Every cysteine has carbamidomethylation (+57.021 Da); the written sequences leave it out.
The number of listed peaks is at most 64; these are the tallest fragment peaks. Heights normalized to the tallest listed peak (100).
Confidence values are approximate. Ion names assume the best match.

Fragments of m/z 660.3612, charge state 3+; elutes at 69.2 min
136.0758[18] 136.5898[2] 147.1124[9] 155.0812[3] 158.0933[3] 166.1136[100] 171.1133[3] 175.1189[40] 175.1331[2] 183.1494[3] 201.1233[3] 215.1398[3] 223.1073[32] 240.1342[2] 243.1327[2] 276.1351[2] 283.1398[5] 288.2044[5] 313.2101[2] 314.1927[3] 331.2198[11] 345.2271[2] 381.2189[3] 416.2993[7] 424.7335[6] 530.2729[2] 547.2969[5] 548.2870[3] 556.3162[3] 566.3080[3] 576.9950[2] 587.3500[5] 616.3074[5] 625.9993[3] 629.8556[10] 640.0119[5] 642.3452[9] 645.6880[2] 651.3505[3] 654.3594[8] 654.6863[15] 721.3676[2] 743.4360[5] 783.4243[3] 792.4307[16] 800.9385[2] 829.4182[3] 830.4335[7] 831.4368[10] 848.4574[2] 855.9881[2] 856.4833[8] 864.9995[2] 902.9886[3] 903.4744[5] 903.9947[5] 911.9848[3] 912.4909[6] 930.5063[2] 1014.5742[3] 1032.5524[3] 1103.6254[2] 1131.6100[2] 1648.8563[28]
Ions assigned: 136.0758 -> Y immonium, 158.0933 -> y1-NH3, 166.1136 -> y2(2+), 175.1189 -> y1, 215.1398 -> TL internal, 223.1073 -> a2, 283.1398 -> b5(2+), 313.2101 -> y2-H2O, 314.1927 -> y2-NH3, 331.2198 -> y2, 381.2189 -> y6(2+), 424.7335 -> y7(2+), 530.2729 -> y4-NH3, 547.2969 -> y4, 566.3080 -> b10(2+), 576.9950 -> y15(3+), 629.8556 -> y11(2+), 651.3505 -> b12-H2O(2+), 654.3594 -> precursor-H2O(3+), 654.6863 -> precursor-NH3(3+), 721.3676 -> b6, 792.4307 -> y14-NH3(2+), 800.9385 -> y14(2+), 830.4335 -> y7-H2O, 831.4368 -> y7-NH3, 848.4574 -> y7, 855.9881 -> y15-H2O(2+), 856.4833 -> y15-NH3(2+), 864.9995 -> y15(2+), 902.9886 -> b16(2+), 930.5063 -> y8-NH3, 1032.5524 -> b9, 1103.6254 -> a10, 1131.6100 -> b10, 1648.8563 -> b15
Leading candidate: SYKGERPTLVSTLTDRR
Confidence: 0.99
Mods: none
Chemical formula: C84H143N27O28
Mass error: +1.1 ppm
Matched intensity: 76%
Bond coverage: 10 of 16
Protein: [F-actin]-monooxygenase MICAL3 (Mical3, Q8CJ19)
Position in protein: 695-711
Taxon: Mus musculus
Precursor neutral mass: 1978.062 Da
Stretches of unproven order: S1-Y2, G4-E5, P7-L9, T12-L13, T14-D15

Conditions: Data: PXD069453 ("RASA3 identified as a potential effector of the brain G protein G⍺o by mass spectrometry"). Derived from Mus musculus. Sample details: material: whole brain lysate immunoprecipitate; treatment: anti-Gαo IP, GTPγS; dose: 100 µM nucleotide; extract: gel plug in-gel tryptic digest. The protease used was trypsin. Fragmentation was carried out by HCD, with Q Exactive Plus as the instrument.